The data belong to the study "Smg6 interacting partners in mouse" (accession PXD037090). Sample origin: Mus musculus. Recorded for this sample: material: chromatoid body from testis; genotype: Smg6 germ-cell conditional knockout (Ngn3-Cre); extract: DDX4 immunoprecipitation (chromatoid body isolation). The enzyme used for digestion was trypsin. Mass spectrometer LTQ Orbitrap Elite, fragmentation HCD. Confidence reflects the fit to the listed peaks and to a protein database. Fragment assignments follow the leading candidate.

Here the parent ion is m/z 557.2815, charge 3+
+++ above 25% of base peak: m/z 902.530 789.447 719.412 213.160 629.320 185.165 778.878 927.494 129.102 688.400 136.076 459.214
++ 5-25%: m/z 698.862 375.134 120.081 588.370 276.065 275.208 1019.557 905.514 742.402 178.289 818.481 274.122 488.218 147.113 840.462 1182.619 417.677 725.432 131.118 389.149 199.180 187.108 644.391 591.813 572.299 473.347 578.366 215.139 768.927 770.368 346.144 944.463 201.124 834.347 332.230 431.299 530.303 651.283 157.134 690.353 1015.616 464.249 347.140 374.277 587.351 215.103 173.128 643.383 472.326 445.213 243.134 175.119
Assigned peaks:
y1 147.113
y2 275.208
y3 374.277
y4 473.347
y5 588.370
y6 719.412
y7 818.481
y8 905.514
y9 1019.557
y10 1182.619
y10++ 591.813
y12++ 698.862
y13++ 778.878
b2 274.122
b3 389.149
b4 488.218
b5 651.283
y1-H2O 129.102
y12-NH3++ 690.353
y13-NH3++ 770.368
b7-H2O 834.347
internal-VMD 346.144
internal-C[Carbamidomethyl]DV 375.134
internal-VMDV 445.213
Y immonium 136.076
Candidates, best first:
- IC[Carbamidomethyl]DVYNSVMDVVKK, 99%
Modifications: carbamidomethylation on C2 | Error: +0.7 ppm | Intensity explained: 37% | Precursor neutral mass: 1668.823 Da
Probable second peptide in the scan: VLITTDLLAR (2+), giving y1 175.119, b2 213.160, y4 472.326, y5 587.351, y6 688.400, y7 789.447, y8 902.530, y9 1015.616